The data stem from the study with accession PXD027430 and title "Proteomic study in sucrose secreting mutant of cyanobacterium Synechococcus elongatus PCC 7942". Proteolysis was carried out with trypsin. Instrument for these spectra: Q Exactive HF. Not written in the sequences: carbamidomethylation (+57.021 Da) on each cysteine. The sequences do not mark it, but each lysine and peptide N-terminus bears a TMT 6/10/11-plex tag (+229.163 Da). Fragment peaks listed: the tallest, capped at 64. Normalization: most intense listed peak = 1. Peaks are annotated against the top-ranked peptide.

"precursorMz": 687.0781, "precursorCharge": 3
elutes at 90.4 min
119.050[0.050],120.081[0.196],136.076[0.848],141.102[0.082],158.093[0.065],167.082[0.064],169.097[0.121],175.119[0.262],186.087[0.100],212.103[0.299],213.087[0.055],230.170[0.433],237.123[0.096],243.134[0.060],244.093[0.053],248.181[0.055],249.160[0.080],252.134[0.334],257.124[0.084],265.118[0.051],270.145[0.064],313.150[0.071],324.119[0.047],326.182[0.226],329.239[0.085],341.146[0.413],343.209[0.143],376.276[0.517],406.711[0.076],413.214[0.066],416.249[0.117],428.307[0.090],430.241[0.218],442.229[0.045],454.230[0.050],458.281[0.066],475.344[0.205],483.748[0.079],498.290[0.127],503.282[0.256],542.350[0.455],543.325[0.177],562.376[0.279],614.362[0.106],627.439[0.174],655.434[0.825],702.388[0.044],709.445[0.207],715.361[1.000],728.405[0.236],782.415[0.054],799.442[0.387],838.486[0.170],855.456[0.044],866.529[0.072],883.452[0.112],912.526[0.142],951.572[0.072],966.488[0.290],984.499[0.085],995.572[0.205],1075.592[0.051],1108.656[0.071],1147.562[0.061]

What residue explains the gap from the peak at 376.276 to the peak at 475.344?
Gap 99.068: valine (V), residue mass 99.068.

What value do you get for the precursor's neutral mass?
Applying (m/z − 1.00728) × 3 yields 2058.212 Da.

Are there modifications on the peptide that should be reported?
Nope.

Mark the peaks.
- immonium F, 120.081
- whole tag, 230.170
- b1, 329.239
- int(PNE), 341.146
- y1, 376.276
- b2, 428.307
- int(IPNE), 454.230
- y2, 475.344
- b3, 542.350
- y3, 562.376
- a4, 627.439
- b4, 655.434
- y4, 709.445
- y5, 838.486
- b6, 866.529
- y6, 951.572
- b7, 995.572
- b8, 1108.656

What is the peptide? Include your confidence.
VVNIPNELIEFSVK
Confidence: 0.99
Another precursor seems to contribute: WSPDPATYIANALSPAR, charge 3, m/z 687.03; its peaks: y1 175.119, y3 343.209, y4 430.241, b2 503.282, y5 543.325, y6 614.362, b4 715.361, y7 728.405, y8 799.442, b6 883.452, y9 912.526, b7 984.499, y10 1075.592, b8 1147.562